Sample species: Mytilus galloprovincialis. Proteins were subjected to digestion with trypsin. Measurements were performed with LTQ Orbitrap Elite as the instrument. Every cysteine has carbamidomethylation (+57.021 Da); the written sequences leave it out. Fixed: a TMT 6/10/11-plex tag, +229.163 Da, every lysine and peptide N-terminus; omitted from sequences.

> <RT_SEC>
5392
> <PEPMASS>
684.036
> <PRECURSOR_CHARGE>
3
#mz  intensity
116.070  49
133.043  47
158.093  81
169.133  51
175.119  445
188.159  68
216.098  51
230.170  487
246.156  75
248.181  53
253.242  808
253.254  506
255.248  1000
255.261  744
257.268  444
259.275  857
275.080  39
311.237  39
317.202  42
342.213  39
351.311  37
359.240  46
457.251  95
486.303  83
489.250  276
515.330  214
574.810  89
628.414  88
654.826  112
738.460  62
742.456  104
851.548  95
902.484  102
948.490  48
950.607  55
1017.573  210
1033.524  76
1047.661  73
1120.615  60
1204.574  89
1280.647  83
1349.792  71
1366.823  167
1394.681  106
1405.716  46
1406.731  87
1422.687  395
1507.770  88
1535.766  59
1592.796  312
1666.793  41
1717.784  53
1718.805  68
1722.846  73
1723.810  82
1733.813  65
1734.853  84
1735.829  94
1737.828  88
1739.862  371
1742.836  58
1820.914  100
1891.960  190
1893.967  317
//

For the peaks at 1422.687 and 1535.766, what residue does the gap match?
Here the gap is 113.079, a match for leucine or isoleucine (L/I) with its residue mass of 113.084.

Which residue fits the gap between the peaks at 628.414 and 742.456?
The step is 114.042; asparagine (N) has residue mass 114.043 and matches it.

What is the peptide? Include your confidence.
* SGDKGNMCNIGVIAR, very high, 99%

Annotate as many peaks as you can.
133.043 [Imm-C(cam)]; 158.093 [y1-17]; 175.119 [y1]; 230.170 [whole tag]; 246.156 [y2]; 317.202 [b1]; 342.213 [y3-17]; 359.240 [y3]; 489.250 [b3]; 515.330 [y5]; 574.810 [b7^2]; 628.414 [y6]; 654.826 [b8^2]; 742.456 [y7]; 902.484 [y8]; 1017.573 [b6]; 1033.524 [y9]; 1422.687 [b9]; 1507.770 [a10]; 1535.766 [b10]; 1592.796 [b11]

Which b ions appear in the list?
b1, b3, b6, b7, b8, b9, b10 and b11.